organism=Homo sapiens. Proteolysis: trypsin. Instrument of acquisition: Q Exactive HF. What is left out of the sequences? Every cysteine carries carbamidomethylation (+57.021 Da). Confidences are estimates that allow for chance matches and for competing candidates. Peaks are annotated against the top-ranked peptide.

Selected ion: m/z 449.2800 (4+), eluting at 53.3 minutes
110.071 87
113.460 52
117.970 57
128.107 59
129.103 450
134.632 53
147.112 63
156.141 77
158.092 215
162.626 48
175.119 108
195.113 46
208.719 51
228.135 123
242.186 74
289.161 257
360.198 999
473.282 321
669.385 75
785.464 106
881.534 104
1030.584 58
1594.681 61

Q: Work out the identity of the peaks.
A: 175.119 is y1, 289.161 is y3, 360.198 is y4, 473.282 is y5, 785.464 is y8, 228.135 is b2, 669.385 is b6, 881.534 is b8, 158.092 is y1-NH3, 242.186 is LK internal

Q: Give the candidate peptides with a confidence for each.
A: LNAKEIVLKAQILAGGR
Confidence: 0.99
Next best: none in contention

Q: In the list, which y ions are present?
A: y1, y3, y4, y5 and y8.

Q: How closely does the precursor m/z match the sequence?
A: The calculated m/z comes out at 449.2795, for an error of +1.2 ppm.

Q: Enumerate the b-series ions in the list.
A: b2, b6 and b8.